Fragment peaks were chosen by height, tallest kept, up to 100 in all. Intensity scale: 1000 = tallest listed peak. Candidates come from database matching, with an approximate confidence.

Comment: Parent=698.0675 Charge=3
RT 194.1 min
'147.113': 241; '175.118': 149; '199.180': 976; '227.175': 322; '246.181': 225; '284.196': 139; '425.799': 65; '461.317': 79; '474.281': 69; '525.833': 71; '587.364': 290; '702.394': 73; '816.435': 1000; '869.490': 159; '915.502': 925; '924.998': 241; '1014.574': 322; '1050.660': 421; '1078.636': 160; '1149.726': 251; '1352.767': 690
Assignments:
- y1 +R, 175.118
- y3 +LW, 474.281
- y4 +L, 587.364
- y5 +D, 702.394
- y6 +N, 816.435
- y7 +V, 915.502
- y8 +V, 1014.574
- y12, 1352.767
- y16^2, 869.490
- b2 +LL, 227.175
- y17-NH3^2, 924.998
- a2, 199.180
Proposed peptide: LLQAGEKPAGIVVNDLLWR
Probability correct: 0.99
Modifications: none; Formula: C96H158N26O26; Calculated monoisotopic mass: 2091.1841 Da; Mass error: -1.6 ppm; Cleavages seen: 10 of 18; Protein's organism: Pseudomonas putida; Measured neutral mass: 2091.181 Da

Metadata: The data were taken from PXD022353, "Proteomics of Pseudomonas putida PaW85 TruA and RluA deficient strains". Sample source (organism): Pseudomonas putida KT2440. Conditions of this sample: strain: PaW85 (KT2440 isogenic); material: whole cells; genotype: rluA deletion; medium: M9 glucose + casamino acids; time: mid-log phase. Digested with trypsin. Instrument used: LTQ Orbitrap XL.